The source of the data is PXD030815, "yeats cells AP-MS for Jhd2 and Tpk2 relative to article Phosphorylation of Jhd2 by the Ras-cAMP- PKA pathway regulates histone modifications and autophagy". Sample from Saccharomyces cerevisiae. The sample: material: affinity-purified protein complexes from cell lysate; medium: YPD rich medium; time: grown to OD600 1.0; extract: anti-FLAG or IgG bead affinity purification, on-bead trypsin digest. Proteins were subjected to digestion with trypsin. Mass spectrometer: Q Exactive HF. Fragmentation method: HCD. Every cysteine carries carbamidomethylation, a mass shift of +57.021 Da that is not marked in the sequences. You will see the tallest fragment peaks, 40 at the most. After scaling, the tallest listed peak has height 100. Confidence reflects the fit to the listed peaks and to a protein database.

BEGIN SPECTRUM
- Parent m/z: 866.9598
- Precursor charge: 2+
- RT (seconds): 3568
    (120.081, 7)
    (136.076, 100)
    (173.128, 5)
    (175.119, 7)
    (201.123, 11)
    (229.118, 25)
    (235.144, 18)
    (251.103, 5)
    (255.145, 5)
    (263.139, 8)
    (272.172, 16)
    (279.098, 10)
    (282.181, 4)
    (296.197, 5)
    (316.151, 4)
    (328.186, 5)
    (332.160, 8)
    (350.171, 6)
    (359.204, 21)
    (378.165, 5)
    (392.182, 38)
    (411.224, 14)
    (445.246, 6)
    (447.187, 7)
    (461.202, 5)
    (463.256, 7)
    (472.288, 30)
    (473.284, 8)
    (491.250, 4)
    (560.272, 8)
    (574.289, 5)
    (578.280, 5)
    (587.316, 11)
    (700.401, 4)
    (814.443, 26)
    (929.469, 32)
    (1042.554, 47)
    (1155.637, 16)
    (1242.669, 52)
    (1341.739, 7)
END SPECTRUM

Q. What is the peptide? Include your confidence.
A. LDYVSILDNLDLSPR (0.99)

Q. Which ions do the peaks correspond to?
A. imm Y = 136.076, y1 = 175.119, a2 = 201.123, b2 = 229.118, int(YV-CO) = 235.144, int(DY-CO) = 251.103, y2-NH3 = 255.145, int(YV) = 263.139, y2 = 272.172, int(DY) = 279.098, int(DLS) = 316.151, int(YVS-H2O) = 332.160, int(YVS) = 350.171, y3 = 359.204, int(DYV) = 378.165, b3 = 392.182, a4 = 463.256, y4 = 472.288, b4 = 491.250, b5-H2O = 560.272, b5 = 578.280, y5 = 587.316, y6 = 700.401, y7 = 814.443, y8 = 929.469, y9 = 1042.554, y10 = 1155.637, y11 = 1242.669, y12 = 1341.739

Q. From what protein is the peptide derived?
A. [NU+] prion formation protein 1 (NEW1, Q08972), residues 334 to 348.

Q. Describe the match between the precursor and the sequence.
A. Theoretical m/z = 866.9594, thus error = +0.4 ppm.

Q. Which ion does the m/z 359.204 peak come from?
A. m/z 359.204 is assigned as y3, that is, the last 3 residues (SPR), charge 1+.